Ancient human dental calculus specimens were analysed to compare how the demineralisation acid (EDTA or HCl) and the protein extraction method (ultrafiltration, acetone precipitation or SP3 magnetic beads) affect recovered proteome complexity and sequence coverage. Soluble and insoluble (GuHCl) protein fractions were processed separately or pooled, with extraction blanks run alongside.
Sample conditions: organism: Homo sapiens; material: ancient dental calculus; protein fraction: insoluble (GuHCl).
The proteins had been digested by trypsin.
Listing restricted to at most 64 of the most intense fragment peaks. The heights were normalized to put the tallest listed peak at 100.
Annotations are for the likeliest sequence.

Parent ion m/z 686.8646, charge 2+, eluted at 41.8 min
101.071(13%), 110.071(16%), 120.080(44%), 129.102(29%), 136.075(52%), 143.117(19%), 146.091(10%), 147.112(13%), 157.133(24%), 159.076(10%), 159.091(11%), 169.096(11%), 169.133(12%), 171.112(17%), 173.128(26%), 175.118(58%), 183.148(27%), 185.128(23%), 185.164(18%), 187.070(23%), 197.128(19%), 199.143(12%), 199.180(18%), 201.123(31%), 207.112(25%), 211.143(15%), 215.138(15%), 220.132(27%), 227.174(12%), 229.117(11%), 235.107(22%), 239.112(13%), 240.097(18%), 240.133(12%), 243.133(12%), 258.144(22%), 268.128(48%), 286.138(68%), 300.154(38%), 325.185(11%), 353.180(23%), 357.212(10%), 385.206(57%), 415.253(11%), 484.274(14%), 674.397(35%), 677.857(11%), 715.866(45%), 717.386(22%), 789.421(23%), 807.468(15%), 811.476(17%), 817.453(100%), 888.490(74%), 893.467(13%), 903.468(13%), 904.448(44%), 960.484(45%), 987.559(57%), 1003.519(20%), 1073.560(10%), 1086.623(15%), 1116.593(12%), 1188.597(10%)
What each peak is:
a1+: 101.07
immonium F: 120.08
y1+: 175.12
b2-H2O+: 239.11
b2-NH3+: 240.10
b3-NH3+: 353.18
y6+: 674.40
p-H2O++: 677.86
y7+: 789.42
y8+: 904.45
y9+: 1003.52
y10+: 1116.59
Assignment: QQLVDN(+0.98)ALAPFR - very high
Modified residues: deamidation on N6 | Elemental formula: C61H97N17O19 | Intensity explained: 20% | Backbone bonds with an ion: 6 of 11 | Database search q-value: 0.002 | Neutral mass: 1371.715 Da